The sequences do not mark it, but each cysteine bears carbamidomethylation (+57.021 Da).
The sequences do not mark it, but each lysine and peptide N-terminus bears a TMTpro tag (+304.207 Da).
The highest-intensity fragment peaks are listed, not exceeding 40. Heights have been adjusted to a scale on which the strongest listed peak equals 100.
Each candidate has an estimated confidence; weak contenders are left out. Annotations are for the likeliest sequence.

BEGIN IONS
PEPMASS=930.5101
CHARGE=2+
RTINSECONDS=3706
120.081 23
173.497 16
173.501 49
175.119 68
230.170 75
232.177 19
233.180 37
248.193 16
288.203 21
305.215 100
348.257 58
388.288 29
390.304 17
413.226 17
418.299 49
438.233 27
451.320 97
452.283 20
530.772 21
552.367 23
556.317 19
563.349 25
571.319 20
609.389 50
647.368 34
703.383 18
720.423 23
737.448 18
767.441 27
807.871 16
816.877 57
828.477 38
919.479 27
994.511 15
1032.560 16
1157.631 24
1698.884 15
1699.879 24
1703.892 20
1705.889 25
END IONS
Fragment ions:
175.119 → y1
571.319 → y5
767.441 → y7
1157.631 → y10
556.317 → b3
703.383 → b4
994.511 → b6
120.081 → Imm-F
305.215 → cleaved tag
Proposed sequence: GGHFYQVPVPLADR (90%)
Mods: only the fixed ones; Formula: C80[13C]7H131N21[15N]2O22; Monoisotopic mass: 1859.0015 Da; Precursor error: +2.3 ppm; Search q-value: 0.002; Protein: Small ribosomal subunit protein uS7m (Mrps7, Q5I0K8); Location: 164-177; Taxon: Rattus norvegicus

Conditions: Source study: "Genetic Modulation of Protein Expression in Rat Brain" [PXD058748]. Sample species: Rattus norvegicus. Recorded for this sample: material: whole brain. Proteolysis was carried out with trypsin. Tandem mass spectra were obtained on Orbitrap Fusion by means of HCD fragmentation.